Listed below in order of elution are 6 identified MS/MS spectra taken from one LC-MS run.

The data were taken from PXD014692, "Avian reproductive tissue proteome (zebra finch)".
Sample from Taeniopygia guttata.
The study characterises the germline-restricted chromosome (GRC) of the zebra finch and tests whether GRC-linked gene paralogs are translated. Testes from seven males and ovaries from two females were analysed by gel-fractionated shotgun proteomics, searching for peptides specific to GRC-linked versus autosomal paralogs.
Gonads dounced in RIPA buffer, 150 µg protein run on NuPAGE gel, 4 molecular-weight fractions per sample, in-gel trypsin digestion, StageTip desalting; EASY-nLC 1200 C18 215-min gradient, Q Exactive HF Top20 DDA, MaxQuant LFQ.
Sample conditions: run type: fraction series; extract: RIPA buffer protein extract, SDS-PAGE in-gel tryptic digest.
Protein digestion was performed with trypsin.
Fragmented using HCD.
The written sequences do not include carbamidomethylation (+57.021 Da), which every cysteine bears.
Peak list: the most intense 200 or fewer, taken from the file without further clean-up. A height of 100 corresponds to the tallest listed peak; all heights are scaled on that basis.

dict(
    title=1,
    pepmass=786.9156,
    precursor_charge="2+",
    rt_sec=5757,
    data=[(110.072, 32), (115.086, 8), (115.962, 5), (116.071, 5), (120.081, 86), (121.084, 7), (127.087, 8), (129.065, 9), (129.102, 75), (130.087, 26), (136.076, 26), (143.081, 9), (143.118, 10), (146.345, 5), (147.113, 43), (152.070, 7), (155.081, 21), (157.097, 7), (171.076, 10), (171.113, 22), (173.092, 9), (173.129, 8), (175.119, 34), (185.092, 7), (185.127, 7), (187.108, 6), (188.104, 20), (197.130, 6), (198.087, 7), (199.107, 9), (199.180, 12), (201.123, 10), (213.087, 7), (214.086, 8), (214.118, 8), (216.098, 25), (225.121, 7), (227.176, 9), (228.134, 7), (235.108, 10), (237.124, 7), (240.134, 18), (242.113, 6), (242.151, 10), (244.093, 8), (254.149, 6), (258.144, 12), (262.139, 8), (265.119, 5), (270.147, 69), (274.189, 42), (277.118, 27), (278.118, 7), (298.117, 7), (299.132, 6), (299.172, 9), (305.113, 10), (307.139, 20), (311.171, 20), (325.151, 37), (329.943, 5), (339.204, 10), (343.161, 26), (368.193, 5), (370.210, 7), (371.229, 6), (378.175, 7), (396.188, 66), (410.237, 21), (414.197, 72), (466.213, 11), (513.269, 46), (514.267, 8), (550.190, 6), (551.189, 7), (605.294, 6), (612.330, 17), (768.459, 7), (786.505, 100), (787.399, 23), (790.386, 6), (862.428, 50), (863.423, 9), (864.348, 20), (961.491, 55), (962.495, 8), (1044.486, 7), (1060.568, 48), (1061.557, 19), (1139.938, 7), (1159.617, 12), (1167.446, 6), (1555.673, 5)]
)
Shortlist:
1. [Delta:H(2)C(2)]-AGSTAVVVGTVTDDVR | fairly confident, 85%
Modifications: an acetaldehyde adduct on the N-terminus; Precursor mass error: +0.7 ppm; Backbone bonds with an ion: 10 of 15; Taxon: Taeniopygia guttata
Labelled peaks:
127.087  a2
155.081  b2
175.119  y1
214.118  a3
240.134  int(VGT-H2O)
242.113  b3
258.144  int(VGT)
274.189  y2
325.151  b4-H2O
343.161  b4
371.229  int(TAVV)
396.188  b5-H2O
414.197  b5
513.269  b6
605.294  y5
612.330  b7
862.428  y8
961.491  y9
962.495  y9 isotope
1060.568  y10
1159.617  y11

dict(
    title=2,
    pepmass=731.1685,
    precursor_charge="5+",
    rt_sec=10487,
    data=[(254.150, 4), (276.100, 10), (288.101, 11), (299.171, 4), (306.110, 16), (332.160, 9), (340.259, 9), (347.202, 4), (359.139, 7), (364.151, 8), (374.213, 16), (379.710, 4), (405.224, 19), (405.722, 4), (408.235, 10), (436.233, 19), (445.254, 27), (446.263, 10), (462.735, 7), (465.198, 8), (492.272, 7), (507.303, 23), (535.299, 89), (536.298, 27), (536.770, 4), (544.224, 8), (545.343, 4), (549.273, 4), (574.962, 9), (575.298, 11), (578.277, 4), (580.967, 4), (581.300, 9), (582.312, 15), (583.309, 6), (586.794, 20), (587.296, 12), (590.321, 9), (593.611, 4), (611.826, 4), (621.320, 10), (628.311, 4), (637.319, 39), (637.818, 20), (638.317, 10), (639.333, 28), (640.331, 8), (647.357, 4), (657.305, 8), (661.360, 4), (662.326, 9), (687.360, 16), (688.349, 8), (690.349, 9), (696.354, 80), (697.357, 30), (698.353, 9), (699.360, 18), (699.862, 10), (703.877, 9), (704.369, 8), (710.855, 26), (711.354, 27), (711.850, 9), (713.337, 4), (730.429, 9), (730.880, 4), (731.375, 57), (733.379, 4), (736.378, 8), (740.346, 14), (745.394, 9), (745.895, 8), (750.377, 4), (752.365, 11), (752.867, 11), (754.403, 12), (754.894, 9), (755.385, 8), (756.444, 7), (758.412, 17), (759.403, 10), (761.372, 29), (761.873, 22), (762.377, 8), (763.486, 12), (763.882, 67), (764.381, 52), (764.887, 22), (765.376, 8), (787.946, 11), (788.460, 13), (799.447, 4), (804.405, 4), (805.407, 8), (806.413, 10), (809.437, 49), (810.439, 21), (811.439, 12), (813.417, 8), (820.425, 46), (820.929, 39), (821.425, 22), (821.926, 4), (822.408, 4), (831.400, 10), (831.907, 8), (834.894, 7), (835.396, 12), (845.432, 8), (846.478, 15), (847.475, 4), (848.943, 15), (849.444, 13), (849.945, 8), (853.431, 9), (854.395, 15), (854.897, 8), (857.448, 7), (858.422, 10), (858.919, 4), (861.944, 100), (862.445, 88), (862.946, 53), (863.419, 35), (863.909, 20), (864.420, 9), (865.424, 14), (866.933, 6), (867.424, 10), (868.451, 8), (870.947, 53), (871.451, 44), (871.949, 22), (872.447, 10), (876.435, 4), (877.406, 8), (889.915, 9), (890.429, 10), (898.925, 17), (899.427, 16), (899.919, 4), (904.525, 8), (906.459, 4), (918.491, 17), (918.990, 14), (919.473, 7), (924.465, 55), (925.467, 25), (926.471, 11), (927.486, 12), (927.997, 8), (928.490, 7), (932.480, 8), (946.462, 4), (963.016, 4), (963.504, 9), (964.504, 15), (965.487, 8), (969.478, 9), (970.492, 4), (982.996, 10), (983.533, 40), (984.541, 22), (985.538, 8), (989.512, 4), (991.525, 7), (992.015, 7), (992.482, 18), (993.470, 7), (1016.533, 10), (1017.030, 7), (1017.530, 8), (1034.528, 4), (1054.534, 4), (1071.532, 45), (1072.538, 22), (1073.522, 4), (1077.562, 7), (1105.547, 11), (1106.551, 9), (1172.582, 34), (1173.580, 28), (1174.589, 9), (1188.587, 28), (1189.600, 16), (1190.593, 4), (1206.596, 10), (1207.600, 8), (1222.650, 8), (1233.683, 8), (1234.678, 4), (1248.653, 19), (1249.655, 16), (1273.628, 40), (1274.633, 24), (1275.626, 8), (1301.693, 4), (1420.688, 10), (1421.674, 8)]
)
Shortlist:
1. LGQHVPTLHPTSEELTIAGM[Oxidation]TFTTFDLGGHAQAR isolated at M+2 | confident, 99%
Modifications: oxidation on M20; Chemical formula: C160H249N45O51S; Backbone bonds with an ion: 24 of 33
Labelled peaks:
276.100  int(AGM[Oxidation])
288.101  int(GM[Oxidation]T-H2O)
299.171  b3
306.110  int(GM[Oxidation]T)
364.151  int(TFD)
374.213  y3
405.224  y8++
405.722  y8++ isotope
408.235  a4
436.233  b4
445.254  y4
462.735  y9++
465.198  int(TTFD)
492.272  b9++
507.303  a5
535.299  b5
536.298  b5 isotope
544.224  int(PTSEE)
578.277  y11-NH3++
580.967  b16+++
581.300  b16+++ isotope
582.312  y5
586.794  y11++
587.296  y11++ isotope
628.311  y12-H2O++
637.319  y12++
637.818  y12++ isotope
638.317  y12++ 2nd isotope
639.333  y6
640.331  y6 isotope
657.305  int(PTSEEL)
661.360  b19+++
690.349  b13-H2O++
696.354  y7
697.357  y7 isotope
699.360  b13++
699.862  b13++ isotope
710.855  y13++
711.354  y13++ isotope
711.850  y13++ 2nd isotope
752.365  y14-H2O++
752.867  y14-NH3++
761.372  y14++
761.873  y14++ isotope
762.377  y14++ 2nd isotope
763.882  b14++
764.381  b14++ isotope
764.887  b14++ 2nd isotope
809.437  y8
810.439  y8 isotope
811.439  y8 2nd isotope
820.425  b15++
820.929  b15++ isotope
821.425  b15++ 2nd isotope
821.926  b15++ 3rd isotope
834.894  y15++
835.396  y15++ isotope
846.478  b8
847.475  b8 isotope
854.395  y16-H2O++
854.897  y16-H2O++ isotope
861.944  b16-H2O++
862.445  b16-H2O++ isotope
862.946  b16-H2O++ 2nd isotope
870.947  b16++
871.451  b16++ isotope
871.949  b16++ 2nd isotope
872.447  b16++ 3rd isotope
889.915  y17-H2O++
898.925  y17++
899.427  y17++ isotope
906.459  y9-H2O
918.491  b17-H2O++
918.990  b17-H2O++ isotope
924.465  y9
925.467  y9 isotope
926.471  y9 2nd isotope
927.486  b17++
946.462  y18-H2O++
963.016  b18++
982.996  b19-NH3++
983.533  b9
984.541  b9 isotope
985.538  b9 2nd isotope
991.525  b19++
1071.532  y10
1072.538  y10 isotope
1172.582  y11
1173.580  y11 isotope
1174.589  y11 2nd isotope
1273.628  y12
1274.633  y12 isotope
1275.626  y12 2nd isotope
1420.688  y13

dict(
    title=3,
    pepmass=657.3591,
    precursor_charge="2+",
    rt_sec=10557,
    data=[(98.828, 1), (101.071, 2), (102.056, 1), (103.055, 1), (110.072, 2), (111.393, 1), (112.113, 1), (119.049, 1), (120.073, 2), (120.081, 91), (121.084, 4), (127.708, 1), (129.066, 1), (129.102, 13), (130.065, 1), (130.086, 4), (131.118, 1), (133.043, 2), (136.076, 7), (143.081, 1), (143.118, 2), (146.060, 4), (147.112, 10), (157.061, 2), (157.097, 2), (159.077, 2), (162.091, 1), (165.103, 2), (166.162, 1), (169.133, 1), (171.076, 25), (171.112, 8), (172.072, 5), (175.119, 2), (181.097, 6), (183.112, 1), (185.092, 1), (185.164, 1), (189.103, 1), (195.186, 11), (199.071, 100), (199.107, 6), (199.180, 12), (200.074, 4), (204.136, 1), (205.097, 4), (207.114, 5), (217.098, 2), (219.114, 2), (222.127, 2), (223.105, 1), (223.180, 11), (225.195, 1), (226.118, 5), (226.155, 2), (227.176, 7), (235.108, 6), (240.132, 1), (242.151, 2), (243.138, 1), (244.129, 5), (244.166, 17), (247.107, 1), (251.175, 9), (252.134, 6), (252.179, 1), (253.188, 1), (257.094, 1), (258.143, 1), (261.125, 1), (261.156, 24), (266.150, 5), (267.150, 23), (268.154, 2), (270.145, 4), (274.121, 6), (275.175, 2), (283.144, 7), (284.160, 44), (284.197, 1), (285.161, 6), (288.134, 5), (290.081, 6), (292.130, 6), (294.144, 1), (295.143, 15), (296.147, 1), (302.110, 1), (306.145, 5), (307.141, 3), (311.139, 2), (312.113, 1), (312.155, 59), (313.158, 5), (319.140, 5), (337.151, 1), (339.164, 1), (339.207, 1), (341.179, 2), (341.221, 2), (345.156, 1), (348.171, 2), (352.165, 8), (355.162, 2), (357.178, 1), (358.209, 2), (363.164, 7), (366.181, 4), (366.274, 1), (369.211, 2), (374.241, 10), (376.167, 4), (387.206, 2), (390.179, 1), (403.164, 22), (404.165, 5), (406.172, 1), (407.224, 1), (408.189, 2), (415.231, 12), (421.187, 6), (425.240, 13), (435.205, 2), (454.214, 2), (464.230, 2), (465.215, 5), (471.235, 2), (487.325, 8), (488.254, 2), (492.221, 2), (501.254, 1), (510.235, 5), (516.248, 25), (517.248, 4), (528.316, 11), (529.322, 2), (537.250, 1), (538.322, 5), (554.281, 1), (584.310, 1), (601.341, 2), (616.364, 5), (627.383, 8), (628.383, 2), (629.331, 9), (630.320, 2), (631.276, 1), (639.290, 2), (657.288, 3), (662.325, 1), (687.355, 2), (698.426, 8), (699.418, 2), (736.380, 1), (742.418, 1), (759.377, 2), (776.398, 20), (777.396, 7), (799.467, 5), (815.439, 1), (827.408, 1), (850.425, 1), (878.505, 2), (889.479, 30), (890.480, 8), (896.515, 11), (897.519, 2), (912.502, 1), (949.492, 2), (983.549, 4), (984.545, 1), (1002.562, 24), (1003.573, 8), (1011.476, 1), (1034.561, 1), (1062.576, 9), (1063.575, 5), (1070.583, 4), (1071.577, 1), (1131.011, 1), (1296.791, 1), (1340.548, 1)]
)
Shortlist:
1. [Delta:H(2)C(2)]-DGIILCELINK | fairly confident, 90%
Modifications: an acetaldehyde adduct on the N-terminus; Precursor mass error: -1.8 ppm; Backbone bonds with an ion: 9 of 10; Taxon: Taeniopygia guttata
Labelled peaks:
102.056  immonium E
129.102  y1-H2O
130.086  y1-NH3
133.043  immonium C(cam)
143.118  int(GI-CO)
147.112  y1
171.076  a2
171.112  int(GI)
199.071  b2
199.180  int(II-CO)
200.074  b2 isotope
227.176  int(II)
244.129  y2-NH3
261.156  y2
274.121  int(LC)
284.160  a3
284.197  int(GII)
285.161  a3 isotope
290.081  int(CE)
294.144  b3-H2O
312.155  b3
313.158  b3 isotope
341.221  int(LIN)
374.241  y3
387.206  int(ILC)
403.164  int(LCE)
404.165  int(LCE) isotope
407.224  b4-H2O
425.240  b4
487.325  y4
516.248  int(ILCE)
517.248  int(ILCE) isotope
538.322  b5
616.364  y5
759.377  y6-NH3
776.398  y6
777.396  y6 isotope
889.479  y7
890.480  y7 isotope
1002.562  y8
1003.573  y8 isotope

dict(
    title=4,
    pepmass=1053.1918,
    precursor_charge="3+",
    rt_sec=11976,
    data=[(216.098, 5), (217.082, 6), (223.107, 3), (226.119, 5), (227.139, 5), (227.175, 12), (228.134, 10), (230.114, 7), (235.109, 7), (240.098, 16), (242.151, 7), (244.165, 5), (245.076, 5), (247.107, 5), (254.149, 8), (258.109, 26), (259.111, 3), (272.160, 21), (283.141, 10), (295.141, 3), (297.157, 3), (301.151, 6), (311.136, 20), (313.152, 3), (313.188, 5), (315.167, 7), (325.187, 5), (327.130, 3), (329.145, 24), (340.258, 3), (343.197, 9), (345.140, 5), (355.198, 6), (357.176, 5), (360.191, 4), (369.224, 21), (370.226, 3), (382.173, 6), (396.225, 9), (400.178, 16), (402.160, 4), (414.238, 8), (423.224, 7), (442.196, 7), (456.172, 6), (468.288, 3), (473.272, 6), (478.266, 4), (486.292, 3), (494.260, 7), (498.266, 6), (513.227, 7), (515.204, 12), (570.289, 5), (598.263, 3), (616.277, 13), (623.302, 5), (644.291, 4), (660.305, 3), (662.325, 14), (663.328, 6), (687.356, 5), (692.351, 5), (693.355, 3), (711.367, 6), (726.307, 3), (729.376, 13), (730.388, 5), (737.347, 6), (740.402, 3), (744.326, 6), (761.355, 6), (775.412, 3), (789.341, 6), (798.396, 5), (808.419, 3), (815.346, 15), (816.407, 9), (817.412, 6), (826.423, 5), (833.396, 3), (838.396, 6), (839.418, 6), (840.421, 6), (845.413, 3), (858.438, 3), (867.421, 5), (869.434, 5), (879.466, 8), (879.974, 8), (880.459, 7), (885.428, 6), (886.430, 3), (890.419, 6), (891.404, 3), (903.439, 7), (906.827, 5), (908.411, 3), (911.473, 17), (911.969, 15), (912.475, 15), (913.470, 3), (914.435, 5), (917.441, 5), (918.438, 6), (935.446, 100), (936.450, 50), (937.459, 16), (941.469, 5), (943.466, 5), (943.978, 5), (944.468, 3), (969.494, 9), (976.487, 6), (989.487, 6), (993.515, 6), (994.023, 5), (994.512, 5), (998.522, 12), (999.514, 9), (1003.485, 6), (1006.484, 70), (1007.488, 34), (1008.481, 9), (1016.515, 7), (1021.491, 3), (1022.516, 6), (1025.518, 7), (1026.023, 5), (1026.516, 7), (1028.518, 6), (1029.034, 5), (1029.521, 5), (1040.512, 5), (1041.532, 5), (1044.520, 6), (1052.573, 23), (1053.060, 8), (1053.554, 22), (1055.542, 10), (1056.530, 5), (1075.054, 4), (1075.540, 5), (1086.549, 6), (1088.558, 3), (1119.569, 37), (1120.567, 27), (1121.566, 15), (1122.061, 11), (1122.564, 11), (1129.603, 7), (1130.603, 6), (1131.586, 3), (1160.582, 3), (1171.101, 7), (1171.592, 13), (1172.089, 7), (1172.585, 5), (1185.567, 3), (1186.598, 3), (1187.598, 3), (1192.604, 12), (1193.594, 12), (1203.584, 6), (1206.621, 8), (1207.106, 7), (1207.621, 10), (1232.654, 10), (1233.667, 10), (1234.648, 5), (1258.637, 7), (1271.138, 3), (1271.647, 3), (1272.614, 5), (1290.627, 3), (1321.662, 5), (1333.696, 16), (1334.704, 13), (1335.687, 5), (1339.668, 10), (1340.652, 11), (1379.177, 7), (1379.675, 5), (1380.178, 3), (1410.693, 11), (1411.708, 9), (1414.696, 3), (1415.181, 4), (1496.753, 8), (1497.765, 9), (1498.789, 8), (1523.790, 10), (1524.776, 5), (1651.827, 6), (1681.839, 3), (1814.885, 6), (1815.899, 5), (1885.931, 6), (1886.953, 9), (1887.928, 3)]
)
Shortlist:
1. TAVAASDLSSLLESEGQYTLLAPTNEAFEK isolated at M+2 | fairly confident, 95%
Modifications: none; Chemical formula: C138H219N33O51; Backbone bonds with an ion: 21 of 29; Taxon: Taeniopygia guttata
Labelled peaks:
216.098  int(TN)
217.082  int(ES)
227.175  int(LL)
230.114  int(AAS)
242.151  int(AVA)
244.165  a3
254.149  b3-H2O
272.160  b3
295.141  int(PTN-H2O)
313.152  int(PTN)
313.188  int(AVAA)
325.187  b4-H2O
327.130  int(TNE-H2O)
343.197  b4
345.140  int(TNE)
396.225  b5-H2O
402.160  int(SEGQ)
414.238  b5
423.224  y3
442.196  int(PTNE)
494.260  y4
513.227  int(PTNEA)
623.302  y5
711.367  b8-H2O
729.376  b8
737.347  y6
798.396  b9-H2O
816.407  b9
817.412  b9 isotope
838.396  y7
885.428  b10-H2O
886.430  b10-H2O isotope
903.439  b10
917.441  y8-H2O
918.438  y8-H2O isotope
935.446  y8
936.450  y8 isotope
937.459  y8 2nd isotope
998.522  b11-H2O
1006.484  y9
1007.488  y9 isotope
1016.515  b11
1119.569  y10
1120.567  y10 isotope
1121.566  y10 2nd isotope
1122.564  y10 3rd isotope
1129.603  b12
1130.603  b12 isotope
1232.654  y11
1233.667  y11 isotope
1258.637  b13
1333.696  y12
1334.704  y12 isotope
1496.753  y13
1497.765  y13 isotope
1681.839  y15

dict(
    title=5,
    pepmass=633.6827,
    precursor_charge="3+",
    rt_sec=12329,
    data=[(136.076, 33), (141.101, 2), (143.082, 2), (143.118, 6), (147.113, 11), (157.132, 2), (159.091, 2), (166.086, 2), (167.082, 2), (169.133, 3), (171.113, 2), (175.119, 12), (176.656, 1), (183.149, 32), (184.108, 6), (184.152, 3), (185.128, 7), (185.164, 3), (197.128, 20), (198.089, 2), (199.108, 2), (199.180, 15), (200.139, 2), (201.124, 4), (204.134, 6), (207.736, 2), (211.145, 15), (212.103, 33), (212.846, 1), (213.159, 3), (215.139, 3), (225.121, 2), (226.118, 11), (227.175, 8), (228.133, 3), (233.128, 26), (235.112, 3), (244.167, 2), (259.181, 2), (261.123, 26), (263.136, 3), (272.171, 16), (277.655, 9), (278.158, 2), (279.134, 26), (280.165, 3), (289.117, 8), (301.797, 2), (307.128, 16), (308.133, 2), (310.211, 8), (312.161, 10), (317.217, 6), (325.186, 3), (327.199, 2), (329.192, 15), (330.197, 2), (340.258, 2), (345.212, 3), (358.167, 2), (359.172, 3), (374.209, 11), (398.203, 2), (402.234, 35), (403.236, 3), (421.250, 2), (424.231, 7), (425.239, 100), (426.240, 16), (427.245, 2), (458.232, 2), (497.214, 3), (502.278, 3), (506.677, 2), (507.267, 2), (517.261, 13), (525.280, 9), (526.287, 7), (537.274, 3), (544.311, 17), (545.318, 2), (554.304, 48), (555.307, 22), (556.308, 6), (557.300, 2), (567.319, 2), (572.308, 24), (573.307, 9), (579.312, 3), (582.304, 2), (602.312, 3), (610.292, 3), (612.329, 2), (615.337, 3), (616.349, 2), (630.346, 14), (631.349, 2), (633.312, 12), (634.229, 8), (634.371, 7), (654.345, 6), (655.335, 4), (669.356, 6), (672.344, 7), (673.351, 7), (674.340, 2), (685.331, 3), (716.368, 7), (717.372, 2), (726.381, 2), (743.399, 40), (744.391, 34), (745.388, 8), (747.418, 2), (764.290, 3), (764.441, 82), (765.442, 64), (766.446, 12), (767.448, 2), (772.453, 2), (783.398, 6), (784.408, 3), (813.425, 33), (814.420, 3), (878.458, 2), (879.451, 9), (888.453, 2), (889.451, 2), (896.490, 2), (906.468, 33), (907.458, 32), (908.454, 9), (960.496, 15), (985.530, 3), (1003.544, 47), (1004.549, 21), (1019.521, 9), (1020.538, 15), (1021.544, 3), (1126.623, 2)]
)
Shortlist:
1. [Delta:H(2)C(2)]-LGLDFPNLPYLIDGPTK | fairly confident, 90%
Modifications: an acetaldehyde adduct on the N-terminus; Precursor mass error: +3.9 ppm; Backbone bonds with an ion: 12 of 16; Taxon: Taeniopygia guttata
Labelled peaks:
136.076  immonium Y
147.113  y1
169.133  a2
197.128  b2
310.211  b3
325.186  int(PNL)
327.199  y3-H2O
345.212  y3
359.172  int(FPN)
374.209  int(LPY)
402.234  y4
403.236  y4 isotope
425.239  b4
426.240  b4 isotope
427.245  b4 2nd isotope
502.278  y9++
517.261  y5
544.311  a5
545.318  a5 isotope
572.308  b5
573.307  b5 isotope
612.329  y6-H2O
630.346  y6
631.349  y6 isotope
669.356  b6
783.398  b7
896.490  b8
985.530  y9-H2O
1003.544  y9
1004.549  y9 isotope

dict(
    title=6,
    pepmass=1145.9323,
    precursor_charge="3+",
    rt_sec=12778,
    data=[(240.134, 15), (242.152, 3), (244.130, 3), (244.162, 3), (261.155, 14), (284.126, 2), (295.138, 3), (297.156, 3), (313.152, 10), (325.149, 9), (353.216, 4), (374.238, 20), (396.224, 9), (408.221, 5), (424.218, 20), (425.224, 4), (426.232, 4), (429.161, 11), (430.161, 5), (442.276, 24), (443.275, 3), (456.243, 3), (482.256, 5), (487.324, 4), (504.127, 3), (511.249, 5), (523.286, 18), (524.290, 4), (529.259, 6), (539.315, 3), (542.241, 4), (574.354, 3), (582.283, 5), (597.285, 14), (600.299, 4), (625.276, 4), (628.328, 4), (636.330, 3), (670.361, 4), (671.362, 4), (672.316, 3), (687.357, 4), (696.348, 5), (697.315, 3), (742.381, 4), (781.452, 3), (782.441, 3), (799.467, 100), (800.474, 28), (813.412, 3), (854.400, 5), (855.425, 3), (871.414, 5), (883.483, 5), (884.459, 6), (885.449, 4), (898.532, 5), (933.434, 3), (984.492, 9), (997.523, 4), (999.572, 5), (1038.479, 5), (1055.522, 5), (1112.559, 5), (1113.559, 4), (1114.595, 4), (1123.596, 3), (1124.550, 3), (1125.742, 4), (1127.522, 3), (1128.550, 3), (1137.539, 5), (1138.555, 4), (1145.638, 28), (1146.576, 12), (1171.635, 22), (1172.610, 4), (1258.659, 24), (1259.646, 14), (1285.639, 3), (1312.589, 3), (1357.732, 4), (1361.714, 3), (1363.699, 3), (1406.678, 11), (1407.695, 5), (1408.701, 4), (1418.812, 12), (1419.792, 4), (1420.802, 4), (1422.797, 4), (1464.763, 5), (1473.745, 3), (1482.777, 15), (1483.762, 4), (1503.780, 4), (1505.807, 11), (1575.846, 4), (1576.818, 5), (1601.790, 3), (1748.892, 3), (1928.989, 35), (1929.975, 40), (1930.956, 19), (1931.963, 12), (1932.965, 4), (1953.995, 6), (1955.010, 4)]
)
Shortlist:
1. EATNLAN[Deamidated]GVLASLNLPAAIEDVSGDTVPQSILNK | fairly confident, 95%
Modifications: deamidation on N7; Chemical formula: C148H247N39O54; Precursor mass error: -0.9 ppm; Backbone bonds with an ion: 18 of 33; Taxon: Taeniopygia guttata
Labelled peaks:
240.134  int(PAA)
244.130  y2-NH3
244.162  y4++
261.155  y2
284.126  b3-H2O
295.138  int(PQS-H2O)
313.152  int(PQS)
353.216  int(LPAA)
374.238  y3
396.224  int(NLPA)
426.232  int(TVPQ)
482.256  int(PAAIE)
487.324  y4
511.249  b5-H2O
529.259  b5
539.315  int(PQSIL)
574.354  y5
582.283  b6-H2O
597.285  int(PAAIED)
600.299  b6
670.361  y13-H2O++
697.315  b7-H2O
781.452  y7-H2O
782.441  y7-NH3
799.467  y7
800.474  y7 isotope
854.400  b9-NH3
871.414  b9
884.459  y17-H2O++
898.532  y8
984.492  b10
999.572  y9
1055.522  b11
1114.595  y10
1124.550  b12-H2O
1171.635  y11
1258.659  y12
1357.732  y13
1464.763  b15-H2O
1482.777  b15
1601.790  y15
1953.995  y19
1955.010  y19 isotope